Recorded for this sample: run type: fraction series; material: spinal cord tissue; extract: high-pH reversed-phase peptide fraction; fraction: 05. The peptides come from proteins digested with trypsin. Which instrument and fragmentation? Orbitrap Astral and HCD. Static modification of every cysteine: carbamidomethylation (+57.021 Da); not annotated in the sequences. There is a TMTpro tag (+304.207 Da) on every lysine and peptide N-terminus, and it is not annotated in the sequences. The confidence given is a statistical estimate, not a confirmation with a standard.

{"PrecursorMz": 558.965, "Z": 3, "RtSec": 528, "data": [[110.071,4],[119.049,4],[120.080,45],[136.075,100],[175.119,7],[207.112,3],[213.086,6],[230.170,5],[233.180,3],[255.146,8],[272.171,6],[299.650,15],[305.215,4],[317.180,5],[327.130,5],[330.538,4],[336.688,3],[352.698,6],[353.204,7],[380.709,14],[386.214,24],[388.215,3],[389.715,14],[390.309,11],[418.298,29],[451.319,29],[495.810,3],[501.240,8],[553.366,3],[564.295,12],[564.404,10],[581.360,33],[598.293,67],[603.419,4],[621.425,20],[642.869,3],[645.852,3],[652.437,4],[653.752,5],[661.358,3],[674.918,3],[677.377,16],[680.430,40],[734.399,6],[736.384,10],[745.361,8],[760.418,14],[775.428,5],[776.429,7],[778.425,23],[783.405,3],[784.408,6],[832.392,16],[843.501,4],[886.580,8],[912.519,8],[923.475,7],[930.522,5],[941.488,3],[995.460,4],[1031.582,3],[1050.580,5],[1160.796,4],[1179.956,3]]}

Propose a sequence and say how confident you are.
IYVYSFPDNPR
Confidence in the match: 0.99
Competing matches: none

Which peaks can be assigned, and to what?
175.12 = y1, 272.17 = y2, 386.21 = y3, 501.24 = y4, 598.29 = y5, 299.65 = y5(2+), 745.36 = y6, 832.39 = y7, 995.46 = y8, 418.30 = b1, 581.36 = b2, 680.43 = b3, 930.52 = b5, 255.15 = y2-17, 912.52 = b5-18, 553.37 = a2, 652.44 = a3, 213.09 = PD internal, 327.13 = PDN internal, 120.08 = imm. F, 136.08 = imm. Y, 305.22 = intact tag
Likely co-fragmented peptide: DSGITYLGIK [z=3] - 451.32 = y1, 564.30 = b3, 564.40 = y2, 621.43 = y3, 677.38 = b4, 778.43 = b5, 941.49 = b6